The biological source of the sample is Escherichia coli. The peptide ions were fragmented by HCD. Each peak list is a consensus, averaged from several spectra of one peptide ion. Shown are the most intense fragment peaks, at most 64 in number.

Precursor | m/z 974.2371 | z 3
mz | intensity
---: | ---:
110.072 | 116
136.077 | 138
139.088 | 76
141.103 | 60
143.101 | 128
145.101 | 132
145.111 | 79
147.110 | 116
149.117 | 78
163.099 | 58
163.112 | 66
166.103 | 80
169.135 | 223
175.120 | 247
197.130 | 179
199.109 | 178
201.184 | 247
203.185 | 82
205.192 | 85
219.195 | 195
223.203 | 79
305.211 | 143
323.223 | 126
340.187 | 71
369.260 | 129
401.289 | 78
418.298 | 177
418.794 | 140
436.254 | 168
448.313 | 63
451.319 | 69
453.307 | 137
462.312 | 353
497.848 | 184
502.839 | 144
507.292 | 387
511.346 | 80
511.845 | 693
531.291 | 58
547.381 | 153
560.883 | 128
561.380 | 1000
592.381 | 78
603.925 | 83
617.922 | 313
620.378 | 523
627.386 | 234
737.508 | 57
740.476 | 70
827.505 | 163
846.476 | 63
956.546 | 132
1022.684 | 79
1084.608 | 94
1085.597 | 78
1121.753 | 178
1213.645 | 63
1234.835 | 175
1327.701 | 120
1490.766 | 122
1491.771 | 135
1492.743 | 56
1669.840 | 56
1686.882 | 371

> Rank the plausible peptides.
1. (+304.21)-K(+304.21)VSVVIPVYNEQESLPELIR [99%]

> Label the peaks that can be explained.
Y immonium = 136.077, internal PV-CO = 169.135, y1 = 175.120, internal PV = 197.130, intact tag = 305.211, internal LPE = 340.187, b1²⁺ = 369.260, y3 = 401.289, b2²⁺ = 418.794, b3-H2O²⁺ = 453.307, b3²⁺ = 462.312, b4-H2O²⁺ = 502.839, b4²⁺ = 511.845, b5²⁺ = 561.380, b6²⁺ = 617.922, y5 = 627.386, b1 = 737.508, y6 = 740.476, y7 = 827.505, y8 = 956.546, b4 = 1022.684, y9 = 1084.608, y9 13C = 1085.597, b5 = 1121.753, y10 = 1213.645, b6 = 1234.835, y11 = 1327.701, y12 = 1490.766, y12 13C = 1491.771, y14-NH3 = 1669.840, y14 = 1686.882

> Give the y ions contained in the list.
y1, y3, y5, y6, y7, y8, y9, y10, y11, y12 and y14.

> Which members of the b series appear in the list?
b1, b2, b3, b4, b5 and b6.

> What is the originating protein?
Undecaprenyl-phosphate 4-deoxy-4-formamido-L-arabinose transferase (arnC, P77757), residues 9 to 28.